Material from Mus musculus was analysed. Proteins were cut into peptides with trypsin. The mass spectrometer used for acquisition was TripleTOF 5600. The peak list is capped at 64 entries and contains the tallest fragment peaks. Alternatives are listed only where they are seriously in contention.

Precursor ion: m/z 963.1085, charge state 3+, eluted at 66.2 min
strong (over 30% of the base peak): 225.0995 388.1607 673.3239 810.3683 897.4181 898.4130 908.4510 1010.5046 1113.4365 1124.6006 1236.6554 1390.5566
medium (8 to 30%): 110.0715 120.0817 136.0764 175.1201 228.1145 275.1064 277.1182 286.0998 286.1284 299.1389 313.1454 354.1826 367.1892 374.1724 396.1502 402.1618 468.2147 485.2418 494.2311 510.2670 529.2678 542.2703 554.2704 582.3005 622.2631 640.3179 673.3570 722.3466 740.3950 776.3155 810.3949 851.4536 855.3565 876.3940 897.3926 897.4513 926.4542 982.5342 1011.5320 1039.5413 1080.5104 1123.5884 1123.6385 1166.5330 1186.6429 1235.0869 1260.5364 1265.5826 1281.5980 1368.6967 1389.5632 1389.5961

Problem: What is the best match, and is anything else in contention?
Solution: SSEANSAAHEEFEMMLLISHYYATR
P(correct): 0.99

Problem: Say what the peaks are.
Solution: 175.1201 y1; 510.2670 y4; 673.3239 y5; 810.3949 y6; 897.4181 y7; 1010.5046 y8; 1123.5884 y9; 1236.6554 y10; 855.3565 b9; 1113.4365 b11; 1260.5364 b12; 1389.5632 b13; 286.0998 b3-H2O; 388.1607 internal-SHY; 396.1502 internal-HEE; 402.1618 internal-SEAN; 110.0715 Imm-H; 120.0817 Imm-F; 136.0764 Imm-Y

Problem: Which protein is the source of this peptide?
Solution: Intraflagellar transport protein 172 homolog (Ift172, Q6VH22), residues 1520 to 1544.

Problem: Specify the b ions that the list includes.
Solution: b9, b11, b12 and b13.

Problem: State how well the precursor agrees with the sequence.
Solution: By calculation the m/z is 963.1057, which means an error of +2.9 ppm.